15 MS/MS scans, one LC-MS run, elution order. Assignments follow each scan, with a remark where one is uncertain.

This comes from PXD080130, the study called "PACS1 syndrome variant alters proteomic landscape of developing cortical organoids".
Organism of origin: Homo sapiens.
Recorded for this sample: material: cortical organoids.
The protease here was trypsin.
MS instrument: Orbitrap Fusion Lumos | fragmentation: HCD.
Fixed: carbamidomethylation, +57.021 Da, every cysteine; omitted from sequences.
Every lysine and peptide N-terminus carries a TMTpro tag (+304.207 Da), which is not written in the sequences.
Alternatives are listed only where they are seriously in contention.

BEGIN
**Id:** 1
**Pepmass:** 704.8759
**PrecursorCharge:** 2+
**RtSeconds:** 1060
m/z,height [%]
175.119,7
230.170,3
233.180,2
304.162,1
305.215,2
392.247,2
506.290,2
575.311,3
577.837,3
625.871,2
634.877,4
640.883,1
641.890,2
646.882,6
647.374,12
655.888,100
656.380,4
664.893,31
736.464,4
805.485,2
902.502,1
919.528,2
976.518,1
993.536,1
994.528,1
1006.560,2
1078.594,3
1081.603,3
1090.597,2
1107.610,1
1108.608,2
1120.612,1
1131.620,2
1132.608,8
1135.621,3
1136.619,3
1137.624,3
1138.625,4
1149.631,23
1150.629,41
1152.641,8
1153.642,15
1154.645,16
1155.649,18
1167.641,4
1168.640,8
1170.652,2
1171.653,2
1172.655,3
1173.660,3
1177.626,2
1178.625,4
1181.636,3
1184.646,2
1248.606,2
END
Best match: unidentified
Observed mass: 1407.737 Da

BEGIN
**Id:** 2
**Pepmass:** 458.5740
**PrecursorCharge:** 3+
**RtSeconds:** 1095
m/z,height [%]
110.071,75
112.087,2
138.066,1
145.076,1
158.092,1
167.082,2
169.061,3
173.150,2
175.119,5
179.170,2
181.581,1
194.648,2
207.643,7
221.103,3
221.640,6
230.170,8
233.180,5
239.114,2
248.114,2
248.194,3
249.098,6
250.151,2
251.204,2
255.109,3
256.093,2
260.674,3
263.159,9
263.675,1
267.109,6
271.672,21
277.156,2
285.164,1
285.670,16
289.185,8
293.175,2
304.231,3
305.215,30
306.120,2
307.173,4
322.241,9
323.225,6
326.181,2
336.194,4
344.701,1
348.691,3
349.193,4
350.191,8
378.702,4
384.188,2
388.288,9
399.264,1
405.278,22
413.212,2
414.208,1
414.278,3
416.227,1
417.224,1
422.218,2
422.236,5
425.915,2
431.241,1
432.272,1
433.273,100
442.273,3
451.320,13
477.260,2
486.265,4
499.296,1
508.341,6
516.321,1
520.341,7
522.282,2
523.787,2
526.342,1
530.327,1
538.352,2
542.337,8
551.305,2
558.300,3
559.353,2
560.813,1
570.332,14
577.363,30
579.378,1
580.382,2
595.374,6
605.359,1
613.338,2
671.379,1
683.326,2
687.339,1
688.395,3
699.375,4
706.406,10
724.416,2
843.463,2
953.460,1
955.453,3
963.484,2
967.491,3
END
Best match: unidentified
Observed mass: 1372.700 Da

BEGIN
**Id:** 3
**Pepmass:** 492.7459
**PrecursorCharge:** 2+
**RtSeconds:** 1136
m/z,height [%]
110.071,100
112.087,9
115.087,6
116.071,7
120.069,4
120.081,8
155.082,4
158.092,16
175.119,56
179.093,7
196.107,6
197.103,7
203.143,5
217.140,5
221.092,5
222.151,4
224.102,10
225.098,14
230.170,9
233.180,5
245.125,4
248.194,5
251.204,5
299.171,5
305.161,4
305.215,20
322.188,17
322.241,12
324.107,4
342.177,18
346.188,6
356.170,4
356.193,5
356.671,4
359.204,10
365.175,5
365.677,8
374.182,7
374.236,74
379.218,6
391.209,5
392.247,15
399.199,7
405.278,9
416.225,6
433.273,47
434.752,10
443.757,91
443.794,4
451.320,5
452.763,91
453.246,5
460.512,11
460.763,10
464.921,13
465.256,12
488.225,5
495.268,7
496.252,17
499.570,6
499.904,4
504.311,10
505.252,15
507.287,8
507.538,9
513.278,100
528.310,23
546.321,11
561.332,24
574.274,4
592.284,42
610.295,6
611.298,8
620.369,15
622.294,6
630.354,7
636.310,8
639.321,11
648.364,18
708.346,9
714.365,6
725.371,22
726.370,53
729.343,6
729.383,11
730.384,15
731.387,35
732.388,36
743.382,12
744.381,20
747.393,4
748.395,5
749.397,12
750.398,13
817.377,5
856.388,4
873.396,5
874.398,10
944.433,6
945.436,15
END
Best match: unassigned
Observed mass: 983.477 Da

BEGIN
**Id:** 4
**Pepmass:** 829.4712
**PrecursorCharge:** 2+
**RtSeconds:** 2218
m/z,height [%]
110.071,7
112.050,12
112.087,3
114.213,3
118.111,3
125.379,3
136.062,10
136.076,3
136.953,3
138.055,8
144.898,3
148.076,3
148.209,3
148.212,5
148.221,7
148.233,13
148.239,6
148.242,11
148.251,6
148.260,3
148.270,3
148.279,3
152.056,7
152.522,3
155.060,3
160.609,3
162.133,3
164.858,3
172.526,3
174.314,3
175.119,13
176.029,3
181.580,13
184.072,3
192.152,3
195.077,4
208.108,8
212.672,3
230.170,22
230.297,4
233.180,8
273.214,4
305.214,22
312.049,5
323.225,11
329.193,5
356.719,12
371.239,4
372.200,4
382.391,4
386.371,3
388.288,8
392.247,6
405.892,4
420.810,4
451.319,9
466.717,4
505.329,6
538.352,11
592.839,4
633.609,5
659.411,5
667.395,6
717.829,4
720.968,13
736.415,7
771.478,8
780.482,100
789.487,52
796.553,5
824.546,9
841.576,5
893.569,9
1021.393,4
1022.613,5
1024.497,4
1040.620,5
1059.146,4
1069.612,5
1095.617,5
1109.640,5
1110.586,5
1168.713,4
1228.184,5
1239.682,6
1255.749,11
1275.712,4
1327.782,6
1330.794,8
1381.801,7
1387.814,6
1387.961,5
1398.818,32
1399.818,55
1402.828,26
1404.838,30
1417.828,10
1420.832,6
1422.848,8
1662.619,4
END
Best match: no reliable match
Observed mass: 1656.928 Da

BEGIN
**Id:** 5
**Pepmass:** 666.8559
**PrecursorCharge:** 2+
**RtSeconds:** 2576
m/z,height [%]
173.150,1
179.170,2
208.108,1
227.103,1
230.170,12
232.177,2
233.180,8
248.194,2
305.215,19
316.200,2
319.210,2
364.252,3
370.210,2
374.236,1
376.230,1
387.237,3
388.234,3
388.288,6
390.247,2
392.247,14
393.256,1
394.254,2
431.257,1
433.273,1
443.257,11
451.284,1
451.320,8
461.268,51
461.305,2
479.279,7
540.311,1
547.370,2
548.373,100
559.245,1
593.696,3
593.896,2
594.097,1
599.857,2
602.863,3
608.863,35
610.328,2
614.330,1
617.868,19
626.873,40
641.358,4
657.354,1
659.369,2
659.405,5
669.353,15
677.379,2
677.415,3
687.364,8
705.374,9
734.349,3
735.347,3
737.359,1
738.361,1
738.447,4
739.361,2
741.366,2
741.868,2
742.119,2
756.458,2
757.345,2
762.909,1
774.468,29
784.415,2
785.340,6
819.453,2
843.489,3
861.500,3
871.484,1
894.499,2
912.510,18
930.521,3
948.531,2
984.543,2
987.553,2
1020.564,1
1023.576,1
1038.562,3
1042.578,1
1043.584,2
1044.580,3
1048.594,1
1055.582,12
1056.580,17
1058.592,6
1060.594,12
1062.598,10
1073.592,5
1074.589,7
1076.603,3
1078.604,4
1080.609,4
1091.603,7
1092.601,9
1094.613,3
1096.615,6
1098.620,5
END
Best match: not identified
Observed mass: 1331.697 Da

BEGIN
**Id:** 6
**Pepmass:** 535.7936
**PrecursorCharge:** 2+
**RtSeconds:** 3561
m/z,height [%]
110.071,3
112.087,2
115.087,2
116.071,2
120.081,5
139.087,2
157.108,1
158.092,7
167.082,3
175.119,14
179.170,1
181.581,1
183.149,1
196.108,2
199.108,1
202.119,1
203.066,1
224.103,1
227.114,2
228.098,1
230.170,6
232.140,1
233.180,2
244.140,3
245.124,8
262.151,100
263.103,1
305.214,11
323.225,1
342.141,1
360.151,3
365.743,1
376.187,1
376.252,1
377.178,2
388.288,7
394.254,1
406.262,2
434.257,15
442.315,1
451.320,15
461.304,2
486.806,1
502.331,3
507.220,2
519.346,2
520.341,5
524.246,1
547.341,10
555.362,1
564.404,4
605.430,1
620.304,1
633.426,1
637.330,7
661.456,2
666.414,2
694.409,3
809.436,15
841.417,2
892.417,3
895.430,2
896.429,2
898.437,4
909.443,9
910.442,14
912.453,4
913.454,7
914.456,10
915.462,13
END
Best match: no confident match
Observed mass: 1069.573 Da

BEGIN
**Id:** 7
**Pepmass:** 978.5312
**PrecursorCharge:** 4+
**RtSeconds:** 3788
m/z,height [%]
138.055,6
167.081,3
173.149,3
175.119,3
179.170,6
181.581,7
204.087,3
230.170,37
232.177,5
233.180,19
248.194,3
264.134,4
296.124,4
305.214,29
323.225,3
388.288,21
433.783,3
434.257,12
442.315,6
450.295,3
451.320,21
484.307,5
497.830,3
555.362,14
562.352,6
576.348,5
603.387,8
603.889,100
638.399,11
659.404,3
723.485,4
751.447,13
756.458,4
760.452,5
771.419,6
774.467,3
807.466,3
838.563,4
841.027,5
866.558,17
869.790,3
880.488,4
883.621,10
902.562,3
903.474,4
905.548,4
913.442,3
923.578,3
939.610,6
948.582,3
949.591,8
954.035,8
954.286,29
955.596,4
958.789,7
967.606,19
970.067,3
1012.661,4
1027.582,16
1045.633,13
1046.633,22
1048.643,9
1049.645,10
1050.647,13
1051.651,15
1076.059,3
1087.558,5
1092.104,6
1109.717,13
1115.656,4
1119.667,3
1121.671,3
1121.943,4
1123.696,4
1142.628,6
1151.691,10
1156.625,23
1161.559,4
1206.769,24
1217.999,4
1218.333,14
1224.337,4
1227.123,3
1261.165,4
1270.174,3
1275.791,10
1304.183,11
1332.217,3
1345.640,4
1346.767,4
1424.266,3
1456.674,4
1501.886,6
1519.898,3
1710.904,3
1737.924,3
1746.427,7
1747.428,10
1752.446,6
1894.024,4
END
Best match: none found
Observed mass: 3910.096 Da

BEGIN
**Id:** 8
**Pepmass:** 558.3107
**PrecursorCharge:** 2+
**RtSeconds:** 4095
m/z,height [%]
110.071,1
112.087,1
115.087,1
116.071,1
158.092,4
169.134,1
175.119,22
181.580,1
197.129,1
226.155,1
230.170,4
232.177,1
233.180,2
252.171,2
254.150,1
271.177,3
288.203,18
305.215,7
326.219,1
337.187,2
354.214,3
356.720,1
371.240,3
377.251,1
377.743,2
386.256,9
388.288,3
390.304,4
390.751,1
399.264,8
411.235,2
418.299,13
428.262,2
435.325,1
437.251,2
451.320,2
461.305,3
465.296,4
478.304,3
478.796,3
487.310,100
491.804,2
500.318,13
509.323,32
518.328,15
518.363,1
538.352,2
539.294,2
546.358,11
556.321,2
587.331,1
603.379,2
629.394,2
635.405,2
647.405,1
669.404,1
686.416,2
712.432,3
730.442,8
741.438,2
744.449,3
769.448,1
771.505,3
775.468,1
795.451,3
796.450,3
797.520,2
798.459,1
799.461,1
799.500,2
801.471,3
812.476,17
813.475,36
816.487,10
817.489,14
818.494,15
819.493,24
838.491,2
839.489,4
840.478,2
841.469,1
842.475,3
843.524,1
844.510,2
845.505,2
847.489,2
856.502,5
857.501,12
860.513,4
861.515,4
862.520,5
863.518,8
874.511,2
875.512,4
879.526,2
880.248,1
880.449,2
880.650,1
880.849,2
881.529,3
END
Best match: ALGTT[Phospho]LR (less likely, 25%); else ALGTT[Phospho]IR (less likely, 25%); else none of these (about even, 50%)
I/L variants: identical fragment masses.
Observed mass: 1114.607 Da
Marked peaks under the best match:
112.087: imm R-NH3
158.092: y1-NH3
175.119: y1
271.177: y2-NH3
288.203: y2
305.215: whole tag
371.240: y3-H3PO4
509.323: prec-H3PO4^2
518.363: a3
546.358: b3
629.394: b4-H2O
647.405: b4
730.442: b5-H3PO4
843.524: b6-H3PO4

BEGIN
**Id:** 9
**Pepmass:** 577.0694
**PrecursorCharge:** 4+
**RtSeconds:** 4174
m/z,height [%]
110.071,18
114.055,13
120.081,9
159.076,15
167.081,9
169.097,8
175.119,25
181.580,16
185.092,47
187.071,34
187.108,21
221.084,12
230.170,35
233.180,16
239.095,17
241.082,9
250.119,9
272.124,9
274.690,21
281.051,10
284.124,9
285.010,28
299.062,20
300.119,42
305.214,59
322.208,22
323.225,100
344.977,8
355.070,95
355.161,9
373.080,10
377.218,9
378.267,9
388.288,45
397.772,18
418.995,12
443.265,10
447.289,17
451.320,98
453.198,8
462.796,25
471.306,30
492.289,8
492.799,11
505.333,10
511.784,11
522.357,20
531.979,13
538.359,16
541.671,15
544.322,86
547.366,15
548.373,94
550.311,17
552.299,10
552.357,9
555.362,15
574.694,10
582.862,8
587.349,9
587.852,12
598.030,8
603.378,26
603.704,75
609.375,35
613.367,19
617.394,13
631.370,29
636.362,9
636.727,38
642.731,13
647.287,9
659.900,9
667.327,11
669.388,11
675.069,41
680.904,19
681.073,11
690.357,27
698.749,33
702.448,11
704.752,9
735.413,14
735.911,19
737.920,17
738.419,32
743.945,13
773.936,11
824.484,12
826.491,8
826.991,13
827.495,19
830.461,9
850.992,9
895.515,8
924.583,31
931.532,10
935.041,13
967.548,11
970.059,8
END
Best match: unassigned
Observed mass: 2304.248 Da

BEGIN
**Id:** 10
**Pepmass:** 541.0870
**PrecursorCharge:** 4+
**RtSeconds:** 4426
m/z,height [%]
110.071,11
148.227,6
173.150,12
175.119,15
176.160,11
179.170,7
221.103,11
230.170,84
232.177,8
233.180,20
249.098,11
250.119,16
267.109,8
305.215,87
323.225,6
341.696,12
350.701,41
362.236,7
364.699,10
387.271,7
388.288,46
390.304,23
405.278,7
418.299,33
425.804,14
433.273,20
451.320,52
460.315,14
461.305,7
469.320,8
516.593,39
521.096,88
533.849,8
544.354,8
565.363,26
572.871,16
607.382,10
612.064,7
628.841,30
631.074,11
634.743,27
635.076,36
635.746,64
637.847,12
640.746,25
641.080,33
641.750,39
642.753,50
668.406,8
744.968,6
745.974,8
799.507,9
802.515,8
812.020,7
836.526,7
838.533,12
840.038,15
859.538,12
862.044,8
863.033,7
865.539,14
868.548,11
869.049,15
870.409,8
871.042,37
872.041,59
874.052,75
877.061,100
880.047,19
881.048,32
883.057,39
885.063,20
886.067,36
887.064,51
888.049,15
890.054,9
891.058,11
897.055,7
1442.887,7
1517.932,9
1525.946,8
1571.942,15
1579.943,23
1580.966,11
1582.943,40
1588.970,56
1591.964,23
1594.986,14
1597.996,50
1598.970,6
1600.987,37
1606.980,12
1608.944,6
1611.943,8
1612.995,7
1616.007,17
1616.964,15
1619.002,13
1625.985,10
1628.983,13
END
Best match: unassigned
Observed mass: 2160.319 Da

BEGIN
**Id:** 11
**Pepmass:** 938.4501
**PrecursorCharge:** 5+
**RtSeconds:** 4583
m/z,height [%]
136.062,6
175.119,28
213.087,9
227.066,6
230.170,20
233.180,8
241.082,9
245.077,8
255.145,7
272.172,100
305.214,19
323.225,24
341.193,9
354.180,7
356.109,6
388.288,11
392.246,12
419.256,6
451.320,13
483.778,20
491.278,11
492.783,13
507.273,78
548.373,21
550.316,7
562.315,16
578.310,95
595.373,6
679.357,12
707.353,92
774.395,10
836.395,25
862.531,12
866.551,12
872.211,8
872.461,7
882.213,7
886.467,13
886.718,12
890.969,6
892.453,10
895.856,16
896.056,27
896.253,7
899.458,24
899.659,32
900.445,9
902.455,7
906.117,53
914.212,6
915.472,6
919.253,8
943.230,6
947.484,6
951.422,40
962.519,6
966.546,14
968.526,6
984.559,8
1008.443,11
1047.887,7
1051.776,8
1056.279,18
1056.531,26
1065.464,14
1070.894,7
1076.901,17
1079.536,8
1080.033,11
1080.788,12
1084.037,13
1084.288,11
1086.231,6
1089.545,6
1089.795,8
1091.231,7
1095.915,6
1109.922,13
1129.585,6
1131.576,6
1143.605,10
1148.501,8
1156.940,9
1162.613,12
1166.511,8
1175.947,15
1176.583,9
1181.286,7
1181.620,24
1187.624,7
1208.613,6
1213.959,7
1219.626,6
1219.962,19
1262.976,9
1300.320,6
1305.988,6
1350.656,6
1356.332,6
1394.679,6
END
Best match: no confident match
Observed mass: 4687.214 Da

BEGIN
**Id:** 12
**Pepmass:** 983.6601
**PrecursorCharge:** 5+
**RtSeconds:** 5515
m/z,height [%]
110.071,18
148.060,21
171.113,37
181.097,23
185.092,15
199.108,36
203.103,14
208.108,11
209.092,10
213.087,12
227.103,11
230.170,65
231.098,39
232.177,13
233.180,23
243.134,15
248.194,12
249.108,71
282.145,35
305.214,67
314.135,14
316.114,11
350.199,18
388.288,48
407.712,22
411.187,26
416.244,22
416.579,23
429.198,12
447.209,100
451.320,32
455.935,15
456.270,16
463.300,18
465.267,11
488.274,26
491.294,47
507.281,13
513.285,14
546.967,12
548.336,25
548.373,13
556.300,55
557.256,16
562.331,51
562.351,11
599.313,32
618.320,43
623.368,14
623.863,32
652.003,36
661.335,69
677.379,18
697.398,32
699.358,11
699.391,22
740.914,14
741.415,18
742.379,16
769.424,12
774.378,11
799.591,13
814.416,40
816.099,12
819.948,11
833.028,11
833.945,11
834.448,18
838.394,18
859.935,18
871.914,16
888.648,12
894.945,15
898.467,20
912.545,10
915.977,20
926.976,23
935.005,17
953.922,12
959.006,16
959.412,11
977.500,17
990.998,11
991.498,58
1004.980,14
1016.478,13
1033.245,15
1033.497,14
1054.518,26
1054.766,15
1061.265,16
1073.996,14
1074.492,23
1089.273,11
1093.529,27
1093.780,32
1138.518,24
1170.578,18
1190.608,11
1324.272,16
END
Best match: unidentified
Observed mass: 4913.264 Da

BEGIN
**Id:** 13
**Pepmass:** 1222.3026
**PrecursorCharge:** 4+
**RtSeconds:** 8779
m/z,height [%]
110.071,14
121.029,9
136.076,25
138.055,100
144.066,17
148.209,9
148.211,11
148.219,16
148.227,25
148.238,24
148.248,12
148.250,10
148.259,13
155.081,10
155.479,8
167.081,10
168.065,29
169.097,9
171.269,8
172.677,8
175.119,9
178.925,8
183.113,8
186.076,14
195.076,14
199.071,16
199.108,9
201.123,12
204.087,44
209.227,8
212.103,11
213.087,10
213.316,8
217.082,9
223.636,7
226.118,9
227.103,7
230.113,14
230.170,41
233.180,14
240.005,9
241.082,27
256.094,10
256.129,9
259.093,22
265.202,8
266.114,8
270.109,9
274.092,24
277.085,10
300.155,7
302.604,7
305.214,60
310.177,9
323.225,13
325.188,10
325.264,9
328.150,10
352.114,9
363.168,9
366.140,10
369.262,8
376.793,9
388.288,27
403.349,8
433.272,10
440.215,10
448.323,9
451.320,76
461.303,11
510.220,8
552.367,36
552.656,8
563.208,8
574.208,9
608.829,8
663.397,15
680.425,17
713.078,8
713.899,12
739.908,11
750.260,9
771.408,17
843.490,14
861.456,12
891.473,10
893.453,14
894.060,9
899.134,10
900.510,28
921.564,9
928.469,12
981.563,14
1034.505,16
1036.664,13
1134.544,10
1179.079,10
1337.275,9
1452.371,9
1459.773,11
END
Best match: no reliable match
Observed mass: 4885.181 Da

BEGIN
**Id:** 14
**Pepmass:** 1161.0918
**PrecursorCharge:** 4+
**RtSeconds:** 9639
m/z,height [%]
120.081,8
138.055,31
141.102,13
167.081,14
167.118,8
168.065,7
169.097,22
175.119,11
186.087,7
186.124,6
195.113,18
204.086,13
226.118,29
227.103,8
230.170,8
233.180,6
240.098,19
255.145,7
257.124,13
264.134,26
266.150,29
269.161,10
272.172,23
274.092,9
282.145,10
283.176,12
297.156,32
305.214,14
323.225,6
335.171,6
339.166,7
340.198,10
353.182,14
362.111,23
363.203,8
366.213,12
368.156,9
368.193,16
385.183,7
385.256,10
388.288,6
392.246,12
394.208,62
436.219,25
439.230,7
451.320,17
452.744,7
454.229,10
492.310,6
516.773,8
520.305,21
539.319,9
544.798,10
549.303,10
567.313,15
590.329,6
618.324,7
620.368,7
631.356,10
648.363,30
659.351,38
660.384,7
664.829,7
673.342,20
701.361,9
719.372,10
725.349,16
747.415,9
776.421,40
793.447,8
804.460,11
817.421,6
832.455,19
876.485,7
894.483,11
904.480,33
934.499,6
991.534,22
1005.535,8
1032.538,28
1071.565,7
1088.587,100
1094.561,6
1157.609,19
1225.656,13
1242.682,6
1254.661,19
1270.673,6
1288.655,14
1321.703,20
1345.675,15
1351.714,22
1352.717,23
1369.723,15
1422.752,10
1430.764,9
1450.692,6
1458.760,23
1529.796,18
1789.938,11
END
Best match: no peptide assigned
Observed mass: 4640.338 Da

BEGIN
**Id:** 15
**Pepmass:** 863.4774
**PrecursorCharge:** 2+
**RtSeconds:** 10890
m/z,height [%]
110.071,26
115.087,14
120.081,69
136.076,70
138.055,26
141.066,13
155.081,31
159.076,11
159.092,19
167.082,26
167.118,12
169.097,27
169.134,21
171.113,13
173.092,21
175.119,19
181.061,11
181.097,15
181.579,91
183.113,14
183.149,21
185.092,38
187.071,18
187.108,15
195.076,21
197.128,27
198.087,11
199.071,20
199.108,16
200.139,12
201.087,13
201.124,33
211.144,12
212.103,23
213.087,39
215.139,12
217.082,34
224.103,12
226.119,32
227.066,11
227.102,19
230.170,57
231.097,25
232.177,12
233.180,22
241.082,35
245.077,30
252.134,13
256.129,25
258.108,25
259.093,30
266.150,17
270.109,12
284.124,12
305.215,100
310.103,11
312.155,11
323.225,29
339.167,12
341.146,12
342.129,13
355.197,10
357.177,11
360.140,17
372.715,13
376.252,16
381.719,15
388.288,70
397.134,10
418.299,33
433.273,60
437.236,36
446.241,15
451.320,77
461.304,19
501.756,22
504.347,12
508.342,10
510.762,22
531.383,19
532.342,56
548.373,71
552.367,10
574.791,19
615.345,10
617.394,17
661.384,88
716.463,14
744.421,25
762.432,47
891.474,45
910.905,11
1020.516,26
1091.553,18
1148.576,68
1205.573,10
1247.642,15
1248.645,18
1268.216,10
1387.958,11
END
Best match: unassigned
Observed mass: 1724.940 Da